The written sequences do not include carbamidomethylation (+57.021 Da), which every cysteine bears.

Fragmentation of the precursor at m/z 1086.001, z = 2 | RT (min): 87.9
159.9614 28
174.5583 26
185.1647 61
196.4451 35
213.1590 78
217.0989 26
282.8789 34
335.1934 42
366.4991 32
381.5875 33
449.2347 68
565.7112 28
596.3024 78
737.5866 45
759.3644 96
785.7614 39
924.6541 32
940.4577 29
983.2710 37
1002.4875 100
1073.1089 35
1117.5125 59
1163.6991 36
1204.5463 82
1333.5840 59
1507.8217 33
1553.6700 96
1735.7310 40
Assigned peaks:
y3 +TSK	335.1934
y4 +N	449.2347
y5 +F	596.3024
y6 +Y	759.3644
y9 +GSV	1002.4875
y10 +N[Deamidated]	1117.5125
y11 +S	1204.5463
y12 +E	1333.5840
y14 +GY	1553.6700
b2 +IV	213.1590
a2	185.1647
Match: IVANGYGYESN[Deamidated]GSVYFNTSK
Conf.: 99%
Alternative assignments: n/a
Theoretical neutral mass: 2169.9855 Da
Explained intensity: 59%
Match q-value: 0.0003
Source protein: Cysteine--tRNA ligase, cytoplasmic (CARS1, A0A671X7Q2)
Protein positions: 342-361
Neutral mass: 2169.987 Da
Residues the ladder does not order: I1-V2, A3-Y6, G7-Y8, G12-V14, T18-K20

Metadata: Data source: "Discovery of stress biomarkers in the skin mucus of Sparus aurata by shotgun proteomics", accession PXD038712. Source species: Sparus aurata. Sample conditions: material: skin mucus; treatment: hypoxia. Digestion enzyme: trypsin. MS instrument: Q Exactive.